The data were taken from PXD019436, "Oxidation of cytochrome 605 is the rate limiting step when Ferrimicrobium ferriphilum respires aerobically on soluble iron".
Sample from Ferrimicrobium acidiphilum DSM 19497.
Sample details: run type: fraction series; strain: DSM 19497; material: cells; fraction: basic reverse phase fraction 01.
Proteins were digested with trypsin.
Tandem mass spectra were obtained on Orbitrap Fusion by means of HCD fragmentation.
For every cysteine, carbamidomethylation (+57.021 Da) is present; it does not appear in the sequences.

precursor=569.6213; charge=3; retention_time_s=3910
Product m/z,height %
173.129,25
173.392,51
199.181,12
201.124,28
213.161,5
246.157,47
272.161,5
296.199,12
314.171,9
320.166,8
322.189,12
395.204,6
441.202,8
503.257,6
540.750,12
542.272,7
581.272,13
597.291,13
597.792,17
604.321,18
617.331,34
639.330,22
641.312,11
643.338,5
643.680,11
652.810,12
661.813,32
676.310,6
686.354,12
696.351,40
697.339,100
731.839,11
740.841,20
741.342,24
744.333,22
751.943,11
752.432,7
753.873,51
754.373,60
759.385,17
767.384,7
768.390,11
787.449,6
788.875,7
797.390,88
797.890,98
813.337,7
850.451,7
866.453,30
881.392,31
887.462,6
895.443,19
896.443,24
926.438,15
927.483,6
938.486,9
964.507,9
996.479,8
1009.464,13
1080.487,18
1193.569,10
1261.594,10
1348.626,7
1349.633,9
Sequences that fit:
1. ISLAELAQHYGYDAR | near certain, 99%
Mods: none; Theoretical neutral mass: 1705.8424 Da; Mass error: -0.2 ppm; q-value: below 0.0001; From protein: Uncharacterized protein (FEAC_07730, A0A0D8FWN4); Protein positions: 107-121; Protein's organism: Ferrimicrobium acidiphilum; Measured neutral mass: 1705.842 Da; Order taken from the database: G11-D13, A14-R15
Marked peaks: 173.13 [a2]; 201.12 [b2]; 246.16 [y2]; 272.16 [SLA internal]; 296.20 [b3-H2O]; 314.17 [LAE internal]; 441.20 [y7 2+]; 540.75 [y9 2+]; 581.27 [y5]; 597.29 [y10 2+]; 597.79 [y10 2+ isotope]; 652.81 [y11-H2O 2+]; 661.81 [y11 2+]; 697.34 [y12 2+]; 744.33 [y6]; 753.87 [y13 2+]; 754.37 [y13 2+ isotope]; 788.88 [y14-NH3 2+]; 797.39 [y14 2+]; 797.89 [y14 2+ isotope]; 881.39 [y7]; 1009.46 [y8]; 1080.49 [y9]; 1193.57 [y10]
Apparently also in the isolation window: AHLPANYAGIGPFGYR [z=3] - 322.19 [b3]; 395.20 [y3]; 542.27 [y4]; 604.32 [b6]; 639.33 [y5]; 696.35 [y6]; 767.38 [b7]; 866.45 [y8]; 895.44 [b9]